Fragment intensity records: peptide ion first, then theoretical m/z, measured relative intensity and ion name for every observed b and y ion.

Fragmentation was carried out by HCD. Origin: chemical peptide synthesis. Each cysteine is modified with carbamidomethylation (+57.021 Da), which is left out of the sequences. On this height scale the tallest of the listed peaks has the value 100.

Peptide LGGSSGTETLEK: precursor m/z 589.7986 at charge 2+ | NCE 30
147.113	26 y1
171.113	45 b2
228.134	24 b3
276.155	11 y2
315.166	8 b4
389.239	8 y3
432.719	4 y8++
476.235	4 y9++
490.287	12 y4
619.330	9 y5
689.310	8 b8
720.377	16 y6
777.399	57 y7
790.358	4 b9
864.431	53 y8
951.463	16 y9
1008.484	53 y10
1032.484	4 b11
1065.506	100 y11

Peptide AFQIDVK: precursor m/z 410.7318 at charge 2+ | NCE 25
147.113	11 y1
219.113	29 b2
246.181	39 y2
301.679	4 y5++
347.171	9 b3
361.208	12 y3
375.213	19 y6++
460.255	1 b4
474.292	34 y4
575.282	1 b5
602.351	100 y5
749.419	15 y6

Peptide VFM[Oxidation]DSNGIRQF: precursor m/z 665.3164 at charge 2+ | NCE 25
166.086	5 y1
247.144	48 b2
294.145	11 y2
394.180	24 b3
450.246	65 y3
509.206	14 b4
518.748	7 b9++
542.248	47 y9++
563.330	10 y4
582.777	17 b10++
596.238	6 b5
615.782	65 y10++
620.352	39 y5
710.281	7 b6
734.394	36 y6
767.303	7 b7
821.426	45 y7
880.387	7 b8
936.453	100 y8
1036.488	20 b9
1083.489	96 y9
1164.547	2 b10
1230.557	11 y10

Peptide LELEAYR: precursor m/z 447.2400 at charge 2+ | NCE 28
175.119	4 y1
243.134	43 b2
326.177	3 y5++
338.182	4 y2
356.218	2 b3
409.219	18 y3
485.261	1 b4
538.262	29 y4
651.346	100 y5
780.389	31 y6

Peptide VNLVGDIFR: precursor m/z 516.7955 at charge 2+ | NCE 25
175.119	2 y1
214.119	67 b2
322.187	3 y2
327.203	49 b3
353.698	1 y6++
410.240	4 y7++
426.271	8 b4
435.271	6 y3
467.261	3 y8++
483.293	1 b5
550.298	5 y4
598.320	1 b6
607.320	100 y5
706.388	63 y6
711.404	1 b7
819.472	44 y7
933.515	8 y8

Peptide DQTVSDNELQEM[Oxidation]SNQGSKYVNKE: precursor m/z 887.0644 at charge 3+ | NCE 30
148.060	2 y1
244.093	100 b2
276.155	20 y2
345.140	43 b3
390.198	34 y3
444.209	3 b4
462.743	2 y8++
489.267	15 y4
531.241	4 b5
627.310	3 y11++
646.268	3 b6
652.330	16 y5
700.827	4 y12++
765.349	8 y13++
780.425	6 y6
829.378	7 y14++
867.457	3 y7
885.920	11 y15++
924.479	15 y8
950.441	4 y16++
1007.463	12 y17++
1052.537	5 y9
1064.976	8 y18++
1108.492	52 y19++
1158.026	16 y20++
1166.580	5 y10
1208.550	17 y21++
1253.612	10 y11
1400.647	5 y12
1529.690	5 y13

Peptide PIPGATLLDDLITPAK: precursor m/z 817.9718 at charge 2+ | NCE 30
147.113	3 y1
211.144	19 b2
315.203	21 y3
416.250	14 y4
642.419	3 y6
712.903	100 y14++
757.445	6 y7
872.472	11 y8
985.556	16 y9
1098.641	9 y10
1199.688	8 y11
1327.747	6 y13
1424.800	26 y14